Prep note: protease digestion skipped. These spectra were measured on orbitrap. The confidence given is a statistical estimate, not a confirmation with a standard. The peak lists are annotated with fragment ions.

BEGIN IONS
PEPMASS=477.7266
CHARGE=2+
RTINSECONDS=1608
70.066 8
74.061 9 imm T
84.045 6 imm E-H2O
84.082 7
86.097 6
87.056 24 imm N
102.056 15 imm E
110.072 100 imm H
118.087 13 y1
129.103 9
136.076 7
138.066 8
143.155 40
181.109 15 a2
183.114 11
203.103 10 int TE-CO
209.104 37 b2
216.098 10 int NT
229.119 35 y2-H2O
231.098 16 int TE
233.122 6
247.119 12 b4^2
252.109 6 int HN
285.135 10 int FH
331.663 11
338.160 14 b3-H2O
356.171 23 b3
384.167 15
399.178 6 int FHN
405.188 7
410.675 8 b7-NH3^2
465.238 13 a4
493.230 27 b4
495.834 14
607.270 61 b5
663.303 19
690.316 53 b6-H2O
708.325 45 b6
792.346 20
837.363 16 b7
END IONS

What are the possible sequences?
1) HAFHNTEV - very high, 99%

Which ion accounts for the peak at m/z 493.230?
m/z 493.230, ion b4, the first 4 residues (HAFH), charge 1+.